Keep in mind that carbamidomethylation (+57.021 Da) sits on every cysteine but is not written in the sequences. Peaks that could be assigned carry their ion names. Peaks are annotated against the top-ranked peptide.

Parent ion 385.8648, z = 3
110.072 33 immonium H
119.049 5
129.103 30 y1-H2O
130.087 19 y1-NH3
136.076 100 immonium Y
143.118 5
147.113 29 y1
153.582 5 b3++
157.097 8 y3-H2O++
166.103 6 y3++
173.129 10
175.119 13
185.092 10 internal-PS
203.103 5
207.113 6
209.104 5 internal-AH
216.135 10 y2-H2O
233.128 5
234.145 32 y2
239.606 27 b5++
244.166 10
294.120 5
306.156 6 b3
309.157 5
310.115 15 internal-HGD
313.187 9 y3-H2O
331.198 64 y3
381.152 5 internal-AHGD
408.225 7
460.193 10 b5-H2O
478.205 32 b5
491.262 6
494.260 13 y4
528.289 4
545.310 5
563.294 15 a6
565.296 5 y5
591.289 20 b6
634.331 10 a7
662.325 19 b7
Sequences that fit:
1) PAHGDLAYPSK (99%)
Mods: none | Elemental formula: C52H78N14O16 | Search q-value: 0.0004 | Measured neutral mass: 1154.573 Da | Residues whose order the peaks leave open: P1-H3, G4-D5

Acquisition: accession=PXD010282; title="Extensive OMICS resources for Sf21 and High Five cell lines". Species listed for the study: Spodoptera frugiperda and Trichoplusia ni. Conditions of this sample: strain: Sf21; material: cells; extract: tryptic peptides, high pH reversed-phase prefractionated; method: MaxQuant Andromeda peak list, HCD FTMS. Proteolytic enzyme: trypsin. Multiply charged fragments may be listed at their singly charged m/z, since the data were charge-deconvoluted.